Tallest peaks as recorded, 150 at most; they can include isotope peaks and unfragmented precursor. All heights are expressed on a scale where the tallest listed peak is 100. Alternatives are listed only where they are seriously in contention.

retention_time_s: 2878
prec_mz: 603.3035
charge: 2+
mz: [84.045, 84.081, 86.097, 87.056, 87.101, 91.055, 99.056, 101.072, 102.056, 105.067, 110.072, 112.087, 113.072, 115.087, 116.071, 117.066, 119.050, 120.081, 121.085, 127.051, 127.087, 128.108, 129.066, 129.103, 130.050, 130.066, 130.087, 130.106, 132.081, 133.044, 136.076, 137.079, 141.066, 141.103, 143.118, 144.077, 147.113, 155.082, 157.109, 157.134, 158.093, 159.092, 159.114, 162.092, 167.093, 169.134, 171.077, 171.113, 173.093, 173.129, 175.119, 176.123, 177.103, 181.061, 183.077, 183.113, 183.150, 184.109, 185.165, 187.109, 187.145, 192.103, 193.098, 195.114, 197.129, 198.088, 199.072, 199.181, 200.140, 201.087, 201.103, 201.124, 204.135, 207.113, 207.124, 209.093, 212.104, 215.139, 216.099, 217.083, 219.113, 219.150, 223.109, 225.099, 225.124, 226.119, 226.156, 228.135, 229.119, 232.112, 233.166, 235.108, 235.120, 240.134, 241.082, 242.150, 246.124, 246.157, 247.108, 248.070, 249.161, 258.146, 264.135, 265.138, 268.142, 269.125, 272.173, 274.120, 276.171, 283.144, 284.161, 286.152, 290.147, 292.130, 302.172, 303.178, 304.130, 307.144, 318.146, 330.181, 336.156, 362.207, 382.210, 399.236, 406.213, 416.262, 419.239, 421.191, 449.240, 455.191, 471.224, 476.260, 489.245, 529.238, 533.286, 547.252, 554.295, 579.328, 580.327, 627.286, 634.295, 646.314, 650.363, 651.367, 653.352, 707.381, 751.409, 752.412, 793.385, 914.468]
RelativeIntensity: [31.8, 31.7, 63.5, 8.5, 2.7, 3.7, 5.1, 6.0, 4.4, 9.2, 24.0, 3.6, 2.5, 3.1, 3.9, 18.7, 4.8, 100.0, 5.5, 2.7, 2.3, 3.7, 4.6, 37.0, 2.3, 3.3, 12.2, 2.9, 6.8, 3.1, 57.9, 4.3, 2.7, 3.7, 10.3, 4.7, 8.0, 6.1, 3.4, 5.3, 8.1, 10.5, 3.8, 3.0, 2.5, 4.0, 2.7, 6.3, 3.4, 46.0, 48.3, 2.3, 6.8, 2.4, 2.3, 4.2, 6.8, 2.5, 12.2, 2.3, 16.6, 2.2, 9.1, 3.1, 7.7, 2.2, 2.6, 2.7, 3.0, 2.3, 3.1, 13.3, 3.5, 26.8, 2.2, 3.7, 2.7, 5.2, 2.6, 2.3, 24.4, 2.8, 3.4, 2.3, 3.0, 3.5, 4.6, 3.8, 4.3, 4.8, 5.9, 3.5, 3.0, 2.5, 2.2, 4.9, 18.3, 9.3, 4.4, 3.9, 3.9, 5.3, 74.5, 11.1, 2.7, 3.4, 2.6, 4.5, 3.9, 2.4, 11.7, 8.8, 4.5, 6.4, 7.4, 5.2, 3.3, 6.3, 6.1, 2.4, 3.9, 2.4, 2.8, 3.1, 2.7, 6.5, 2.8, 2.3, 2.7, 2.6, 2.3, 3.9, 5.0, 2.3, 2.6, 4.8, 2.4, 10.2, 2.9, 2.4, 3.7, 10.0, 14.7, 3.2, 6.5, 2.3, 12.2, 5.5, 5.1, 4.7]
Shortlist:
1) [+57.0215]-SFYTAYLQR | fair
Annotation: 120.081 F immonium, 264.135 a2+, 86.097 L/I immonium, 136.076 Y immonium, 175.119 y1+, 84.045 Q-NH3 immonium, 207.113 internal-AY-CO, 117.066 a1+, 650.363 y5+, 751.409 y6+, 265.138 a2+ 13C, 579.328 y4+, 286.152 y2-NH3+, 158.093 y1-NH3+, 416.262 y3+, 292.130 b2+, 318.146 internal-YTA-H2O, 155.082 internal-TA-H2O, 101.072 Q immonium, 752.412 y6+ 13C, 121.085 F immonium 13C, 242.150 internal-LQ, 914.468 y7+, 274.120 b2-H2O+, 137.079 Y immonium 13C, 336.156 internal-YTA, 112.087 R-NH3 immonium, 235.108 internal-AY, 173.093 internal-TA, 157.109 y1-H2O+, 651.367 y5+ 13C, 399.236 y3-NH3+, 580.327 y4+ 13C, 87.101 L/I immonium 13C, 449.240 internal-TAYL, 455.191 b3+, 176.123 y1+ 13C

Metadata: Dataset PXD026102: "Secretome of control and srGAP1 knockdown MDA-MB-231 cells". Material from Homo sapiens was analysed. Recorded for this sample: strain: MDA-MB-231; material: conditioned medium (secretome); health: breast cancer; time: 48 h conditioning. For digestion, trypsin was used. Data were collected on Q Exactive HF.